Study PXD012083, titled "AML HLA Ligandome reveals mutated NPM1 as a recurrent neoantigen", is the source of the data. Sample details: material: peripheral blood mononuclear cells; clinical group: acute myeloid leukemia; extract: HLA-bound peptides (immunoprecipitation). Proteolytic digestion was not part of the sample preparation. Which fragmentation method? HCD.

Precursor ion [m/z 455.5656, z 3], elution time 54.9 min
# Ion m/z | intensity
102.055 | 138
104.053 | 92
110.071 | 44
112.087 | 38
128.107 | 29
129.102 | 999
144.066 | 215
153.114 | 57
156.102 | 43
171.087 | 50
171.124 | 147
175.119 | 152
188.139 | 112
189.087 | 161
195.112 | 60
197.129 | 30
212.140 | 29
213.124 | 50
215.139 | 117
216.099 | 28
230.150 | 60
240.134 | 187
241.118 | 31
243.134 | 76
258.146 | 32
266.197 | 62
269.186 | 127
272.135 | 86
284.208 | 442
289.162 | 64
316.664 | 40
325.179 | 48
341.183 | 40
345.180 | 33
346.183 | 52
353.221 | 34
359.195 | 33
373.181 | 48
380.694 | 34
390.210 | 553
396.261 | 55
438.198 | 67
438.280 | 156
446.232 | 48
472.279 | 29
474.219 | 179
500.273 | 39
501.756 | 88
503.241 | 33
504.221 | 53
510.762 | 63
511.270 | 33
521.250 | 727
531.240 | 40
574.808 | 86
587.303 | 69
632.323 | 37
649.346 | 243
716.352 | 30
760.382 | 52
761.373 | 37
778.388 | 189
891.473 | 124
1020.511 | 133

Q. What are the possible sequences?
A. DTKELEKMTNR 0.99

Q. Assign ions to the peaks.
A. 175.119 y1 +R, 289.162 y2 +N, 390.210 y3 +T, 521.250 y4 +M, 649.346 y5 +K, 325.179 y5 2+, 778.388 y6 +E, 891.473 y7 +L, 1020.511 y8 +E, 510.762 y8 2+, 574.808 y9 2+ +K, 345.180 b3 +DTK, 474.219 b4 +E, 587.303 b5 +L, 716.352 b6 +E, 272.135 y2-NH3, 373.181 y3-NH3, 503.241 y4-H2O, 504.221 y4-NH3, 632.323 y5-NH3, 316.664 y5-NH3 2+, 760.382 y6-H2O, 380.694 y6-H2O 2+, 501.756 y8-H2O 2+, 189.087 a2, 212.140 internal TK-H2O, 215.139 internal EL-CO, 216.099 internal TN, 230.150 internal TK, 240.134 internal KE-H2O, 243.134 internal EL, 258.146 internal KE, 341.183 internal TKE-H2O, 359.195 internal TKE, 472.279 internal TKEL, 500.273 internal KELE, 102.055 imm E, 104.053 imm M, 112.087 imm R-NH3

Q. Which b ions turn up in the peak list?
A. b3, b4, b5 and b6.

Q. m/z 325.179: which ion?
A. That's y5 2+ at m/z 325.179, in other words the last 5 residues (KMTNR), charge 2+.

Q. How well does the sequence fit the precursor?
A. m/z (calc) = 455.5661; error = -1.2 ppm.